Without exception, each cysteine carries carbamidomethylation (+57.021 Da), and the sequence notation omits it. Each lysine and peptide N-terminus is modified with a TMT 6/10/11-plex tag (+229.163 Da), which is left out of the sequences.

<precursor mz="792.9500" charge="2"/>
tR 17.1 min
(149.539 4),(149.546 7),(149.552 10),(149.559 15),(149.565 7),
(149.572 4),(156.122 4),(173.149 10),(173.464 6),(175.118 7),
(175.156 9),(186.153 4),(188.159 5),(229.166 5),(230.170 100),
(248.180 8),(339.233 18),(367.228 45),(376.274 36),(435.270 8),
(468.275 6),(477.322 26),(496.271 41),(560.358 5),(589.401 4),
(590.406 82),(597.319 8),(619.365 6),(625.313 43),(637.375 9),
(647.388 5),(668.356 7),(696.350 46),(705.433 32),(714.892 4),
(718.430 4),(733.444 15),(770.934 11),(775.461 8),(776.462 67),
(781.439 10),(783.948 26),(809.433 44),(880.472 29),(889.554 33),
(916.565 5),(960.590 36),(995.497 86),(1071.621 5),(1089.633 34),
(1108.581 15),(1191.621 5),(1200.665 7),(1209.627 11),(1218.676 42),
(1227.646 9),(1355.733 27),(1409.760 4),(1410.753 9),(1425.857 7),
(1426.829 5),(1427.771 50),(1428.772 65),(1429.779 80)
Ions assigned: 376.274 y1, 477.322 y2, 590.406 y3, 705.433 y4, 776.462 y5, 889.554 y6, 960.590 y7, 1089.633 y8, 1218.676 y9, 367.228 b1, 496.271 b2, 625.313 b3, 696.350 b4, 809.433 b5, 880.472 b6, 995.497 b7, 1108.581 b8, 1209.627 b9, 1071.621 y8-H2O, 1200.665 y9-H2O, 1191.621 b9-H2O, 339.233 a1, 468.275 a2, 597.319 a3, 668.356 a4, 781.439 a5, 783.948 prec-H2O 2+, 230.170 intact tag
Top hit: HEEALADLTK (0.99)
Molecular formula: C64[13C]8H119N15[15N]2O22
Monoisotopic mass: 1583.8925 Da
Mass error: -4.4 ppm
Explained intensity: 68%
Backbone bonds with an ion: 9 of 9
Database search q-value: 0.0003
Taxon: Chaetomium thermophilum

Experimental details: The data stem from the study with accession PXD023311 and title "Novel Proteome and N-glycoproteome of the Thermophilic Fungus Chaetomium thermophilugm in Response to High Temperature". The sample was prepared from Thermochaetoides thermophila. Experimental condition: strain: CGMCC 3.17990; material: mycelium; medium: CCM medium; time: 3 days growth; temperature: 30, 50 and 55 °C mixed in one TMT set; fraction: 8. Protease used: trypsin. Instrument: Q Exactive Plus, HCD.